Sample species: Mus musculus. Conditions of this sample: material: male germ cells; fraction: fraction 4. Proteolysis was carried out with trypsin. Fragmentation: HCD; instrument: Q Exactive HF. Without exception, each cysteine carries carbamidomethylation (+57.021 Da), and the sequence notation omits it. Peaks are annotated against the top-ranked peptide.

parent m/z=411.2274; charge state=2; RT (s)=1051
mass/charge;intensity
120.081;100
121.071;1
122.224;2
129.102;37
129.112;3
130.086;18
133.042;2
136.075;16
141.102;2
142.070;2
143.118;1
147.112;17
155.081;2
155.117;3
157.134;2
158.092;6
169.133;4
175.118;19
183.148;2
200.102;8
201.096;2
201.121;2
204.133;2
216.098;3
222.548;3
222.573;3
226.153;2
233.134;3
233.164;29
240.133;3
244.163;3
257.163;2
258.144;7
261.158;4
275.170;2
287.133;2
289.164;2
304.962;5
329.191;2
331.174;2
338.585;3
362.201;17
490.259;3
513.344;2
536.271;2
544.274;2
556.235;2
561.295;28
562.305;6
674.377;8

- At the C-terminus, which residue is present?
  Lysine, symbol K.

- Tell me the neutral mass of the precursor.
  That works out to 820.440 Da: (m/z − 1.00728) × 2.

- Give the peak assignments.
  y1+ +K at 147.112 | y2+ +Q at 275.170 | y3+ +S at 362.201 | y4+ +Q at 490.259 | y5+ +A at 561.295 | y6+ +L at 674.377 | b2+ +FL at 261.158 | y1-H2O+ at 129.102 | y1-NH3+ at 130.086 | y2-NH3+ at 258.144 | y5-NH3+ at 544.274 | a2+ at 233.164 | internal AQ at 200.102 | internal QS at 216.098 | internal AQS at 287.133 | immonium F at 120.081

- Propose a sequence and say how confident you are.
  FLAQSQK
Reliability: 99%

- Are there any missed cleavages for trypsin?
  None.

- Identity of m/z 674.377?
  The peak at m/z 674.377 comes from y6+, that is, the last 6 residues (LAQSQK), charge 1+.

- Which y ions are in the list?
  y1, y2, y3, y4, y5 and y6.